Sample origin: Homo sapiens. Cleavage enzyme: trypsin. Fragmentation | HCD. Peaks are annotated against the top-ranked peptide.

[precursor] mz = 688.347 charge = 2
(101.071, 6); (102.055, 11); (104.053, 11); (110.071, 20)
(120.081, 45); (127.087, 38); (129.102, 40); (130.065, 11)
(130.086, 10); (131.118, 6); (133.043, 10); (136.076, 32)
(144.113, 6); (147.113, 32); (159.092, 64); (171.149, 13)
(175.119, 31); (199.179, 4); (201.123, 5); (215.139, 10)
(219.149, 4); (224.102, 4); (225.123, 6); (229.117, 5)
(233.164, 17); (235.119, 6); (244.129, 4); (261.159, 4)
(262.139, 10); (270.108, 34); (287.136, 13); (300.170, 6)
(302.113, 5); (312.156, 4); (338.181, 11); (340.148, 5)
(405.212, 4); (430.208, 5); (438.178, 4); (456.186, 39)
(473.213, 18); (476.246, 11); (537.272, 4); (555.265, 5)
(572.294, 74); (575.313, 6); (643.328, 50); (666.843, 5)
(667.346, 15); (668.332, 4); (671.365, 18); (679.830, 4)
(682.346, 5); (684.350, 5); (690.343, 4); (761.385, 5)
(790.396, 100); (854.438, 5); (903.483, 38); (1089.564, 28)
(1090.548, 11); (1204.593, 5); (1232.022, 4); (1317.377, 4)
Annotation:
y1: 175.12
y2: 338.18
y4: 572.29
y5: 643.33
y6: 790.40
y7: 903.48
y8: 1089.56
y9: 1204.59
b2: 287.14
b3: 473.21
y4-NH3: 555.27
b2-NH3: 270.11
b3-NH3: 456.19
a1: 144.11
precursor-NH3(2+): 679.83
LF-CO internal: 233.16
PH internal: 235.12
LF internal: 261.16
WL internal: 300.17
DW internal: 302.11
immonium H: 110.07
immonium F: 120.08
immonium Y: 136.08
immonium W: 159.09
Proposed sequence: (carb)-KDWLFAPHYR
Probability correct: 99%
PTMs: carbamylation on the N-terminus | Backbone bonds with an ion: 8 of 9 | Source protein: 26S proteasome non-ATPase regulatory subunit 6 (PSMD6, Q15008) | Measured neutral mass: 1374.679 Da | Order not shown by the fragments: P7-H8